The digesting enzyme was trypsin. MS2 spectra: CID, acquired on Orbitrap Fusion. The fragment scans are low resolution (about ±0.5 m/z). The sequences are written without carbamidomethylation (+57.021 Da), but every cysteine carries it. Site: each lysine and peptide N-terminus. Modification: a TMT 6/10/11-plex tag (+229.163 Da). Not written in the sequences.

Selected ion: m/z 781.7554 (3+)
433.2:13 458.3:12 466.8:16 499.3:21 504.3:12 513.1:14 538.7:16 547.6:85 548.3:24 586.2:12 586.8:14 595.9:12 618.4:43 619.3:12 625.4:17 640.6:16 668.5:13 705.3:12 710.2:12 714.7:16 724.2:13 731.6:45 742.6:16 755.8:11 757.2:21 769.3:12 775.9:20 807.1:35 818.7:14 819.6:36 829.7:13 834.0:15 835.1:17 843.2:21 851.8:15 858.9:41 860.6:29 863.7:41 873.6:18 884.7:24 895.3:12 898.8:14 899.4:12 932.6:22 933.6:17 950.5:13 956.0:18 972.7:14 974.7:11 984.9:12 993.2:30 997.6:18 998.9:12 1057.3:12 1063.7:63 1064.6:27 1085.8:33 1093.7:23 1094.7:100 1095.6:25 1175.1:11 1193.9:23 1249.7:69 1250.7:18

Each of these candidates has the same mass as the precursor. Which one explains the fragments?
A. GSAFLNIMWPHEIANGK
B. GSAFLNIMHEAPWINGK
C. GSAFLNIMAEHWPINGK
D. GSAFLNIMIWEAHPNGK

The peptide is GSAFLNIMWPHEIANGK (A).

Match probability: 90%
Assigned peaks: y2 = 433.2; y4 = 618.4; y5 = 731.6; y6 = 860.6; y7 = 997.6; y8 = 1094.7; b6 = 819.6; b7 = 932.6; b8 = 1063.7; b9 = 1249.7; b9²⁺ = 625.4; b11²⁺ = 742.6; b12²⁺ = 807.1; b13²⁺ = 863.7; b15²⁺ = 956.0; b16²⁺ = 984.9; p-H2O³⁺ = 775.9; y4+i = 619.3; b7+i = 933.6; b8+i = 1064.6; y8+i = 1095.6; b9+i = 1250.7